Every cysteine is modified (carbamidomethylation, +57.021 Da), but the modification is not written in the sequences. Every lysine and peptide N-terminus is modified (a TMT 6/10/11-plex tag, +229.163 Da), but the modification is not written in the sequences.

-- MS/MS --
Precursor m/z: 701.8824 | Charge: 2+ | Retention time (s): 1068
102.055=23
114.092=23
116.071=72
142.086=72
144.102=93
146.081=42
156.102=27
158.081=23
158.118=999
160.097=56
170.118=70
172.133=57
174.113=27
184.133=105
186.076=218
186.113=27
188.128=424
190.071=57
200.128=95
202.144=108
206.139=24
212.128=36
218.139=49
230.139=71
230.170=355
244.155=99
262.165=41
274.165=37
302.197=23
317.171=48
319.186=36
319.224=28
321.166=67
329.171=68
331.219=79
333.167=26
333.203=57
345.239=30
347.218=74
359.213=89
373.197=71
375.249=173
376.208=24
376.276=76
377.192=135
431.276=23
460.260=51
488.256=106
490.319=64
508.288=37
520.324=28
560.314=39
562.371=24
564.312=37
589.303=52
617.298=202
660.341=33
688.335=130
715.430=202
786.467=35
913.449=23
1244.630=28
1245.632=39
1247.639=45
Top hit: EEQ[+0.9840]APQNK
Est. probability: 99%
Close rivals: none close
PTMs: deamidation on Q3
Precursor mass error: -0.2 ppm
Backbone bonds with an ion: 6 of 7
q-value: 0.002
Order not shown by the fragments: P5-Q6
Ion assignments:
230.17	whole tag
617.30	b3
715.43	y4
688.34	b4
488.26	b2
359.21	b1
331.22	a1
376.28	y1
490.32	y2
589.30	a3
460.26	a2
786.47	y5
660.34	a4
913.45	b6
102.06	imm E

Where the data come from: The material is from Mus musculus. The peptides come from proteins digested with trypsin. Fragmentation was carried out by HCD, with Q Exactive as the instrument.